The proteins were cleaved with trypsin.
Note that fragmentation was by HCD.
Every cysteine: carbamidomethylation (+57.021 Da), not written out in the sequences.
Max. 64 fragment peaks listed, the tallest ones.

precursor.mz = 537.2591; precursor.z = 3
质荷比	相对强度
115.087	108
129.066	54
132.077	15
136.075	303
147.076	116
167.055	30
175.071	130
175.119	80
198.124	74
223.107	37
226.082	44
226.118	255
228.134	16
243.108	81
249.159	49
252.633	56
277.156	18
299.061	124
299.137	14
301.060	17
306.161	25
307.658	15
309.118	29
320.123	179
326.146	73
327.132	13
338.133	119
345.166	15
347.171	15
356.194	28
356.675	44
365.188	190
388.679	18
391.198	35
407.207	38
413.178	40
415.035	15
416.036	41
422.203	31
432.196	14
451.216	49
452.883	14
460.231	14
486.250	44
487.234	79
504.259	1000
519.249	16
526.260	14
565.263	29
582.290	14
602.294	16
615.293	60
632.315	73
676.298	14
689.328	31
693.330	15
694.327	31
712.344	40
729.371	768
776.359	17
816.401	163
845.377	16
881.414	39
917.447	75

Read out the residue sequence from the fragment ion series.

The neutral mass is 1608.755 Da for the 3+ precursor at m/z 537.2591.

y series read C-terminus first; origin at water plus a proton (19.018):
y1 175.119: +156.101 = R
y2 306.161: +131.042 = M
y3 407.207: +101.046 = T
y4 504.259: +97.052 = P
y5 632.315: +128.056 = Q
y6 729.371: +97.056 = P
y7 816.401: +87.030 = S
y8 917.447: +101.046 = T
MH+ - last y ion: 692.32 = unidentified residues

b-ion ladder, read starting at the N-terminus, from a single proton (1.007):
b2 175.071: +174.064 = a mass that would fit S + S
b3 338.133: +163.062 = Y
b4 451.216: +113.083 = L/I
b5 565.263: +114.047 = N
b6 693.330: +128.067 = Q
b8 881.414: +188.084 = a gap (could be S + T, in either order)

The steps fix [174.064 Da]YLNQTSPQPTMR, where a mass stands for residues that they leave open. I and L are not distinguished.

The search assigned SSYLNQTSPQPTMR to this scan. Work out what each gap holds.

174.064 = SS (calculated 174.064)
Whole peptide: calculated 1608.757 Da, measured 1608.755.

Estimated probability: 0.99
Matched peaks: imm(Y) (136.075), a(2) (147.076), b(2) (175.071), y(1) (175.119), internal-PQ-CO (198.124), internal-PQ (226.118), internal-LN (228.134), internal-NQ (243.108), internal-YL-CO (249.159), y(4)++ (252.633), internal-YL (277.156), y(2) (306.161), y(5)-H2O++ (307.658), b(3)-H2O (320.123), b(3) (338.133), internal-LNQ (356.194), y(6)-NH3++ (356.675), y(6)++ (365.188), internal-YLN (391.198), y(3) (407.207), b(4) (451.216), y(4)-H2O (486.250), y(4)-NH3 (487.234), y(4) (504.259), b(5) (565.263), y(5)-NH3 (615.293), y(5) (632.315), b(6)-NH3 (676.298), b(6) (693.330), y(6)-NH3 (712.344), y(6) (729.371), b(7)-H2O (776.359), y(7) (816.401), b(8) (881.414), y(8) (917.447)